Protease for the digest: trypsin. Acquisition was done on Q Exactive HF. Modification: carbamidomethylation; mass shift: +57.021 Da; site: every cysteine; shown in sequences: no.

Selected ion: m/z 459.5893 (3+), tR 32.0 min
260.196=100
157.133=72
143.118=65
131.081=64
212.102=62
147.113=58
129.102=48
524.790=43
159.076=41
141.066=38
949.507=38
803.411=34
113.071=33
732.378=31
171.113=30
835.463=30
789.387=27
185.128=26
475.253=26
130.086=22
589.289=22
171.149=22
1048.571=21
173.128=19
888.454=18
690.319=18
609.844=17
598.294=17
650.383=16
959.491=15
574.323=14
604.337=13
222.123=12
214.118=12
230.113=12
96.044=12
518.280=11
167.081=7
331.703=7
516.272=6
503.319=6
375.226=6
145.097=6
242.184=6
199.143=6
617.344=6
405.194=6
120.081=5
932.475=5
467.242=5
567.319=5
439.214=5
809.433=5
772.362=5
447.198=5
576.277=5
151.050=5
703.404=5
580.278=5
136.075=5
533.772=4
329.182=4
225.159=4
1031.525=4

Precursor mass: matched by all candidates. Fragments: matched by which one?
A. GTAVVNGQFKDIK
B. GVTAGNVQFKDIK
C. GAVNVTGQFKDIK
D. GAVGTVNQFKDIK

GTAVVNGQFKDIK, option A. Matches among the b and y ions: 15 for A, 8 for B, 6 for C and 5 for D.

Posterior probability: 99%
Fragment annotation: {"120.081": "immonium F", "129.102": "y1-H2O", "130.086": "y1-NH3", "131.081": "a2", "141.066": "b2-H2O", "143.118": "internal-AV-CO", "147.113": "y1", "159.076": "b2", "171.113": "internal-AV", "171.149": "internal-VV-CO", "199.143": "internal-VV", "212.102": "b3-H2O", "214.118": "internal-VN", "230.113": "b3", "242.184": "y2-H2O", "260.196": "y2", "329.182": "b4", "375.226": "y3", "447.198": "internal-NGQF", "475.253": "y8^2+", "503.319": "y4", "516.272": "y9-NH3^2+", "524.790": "y9^2+", "574.323": "y10^2+", "609.844": "y11^2+", "650.383": "y5", "835.463": "y7", "932.475": "y8-NH3", "949.507": "y8", "1048.571": "y9"}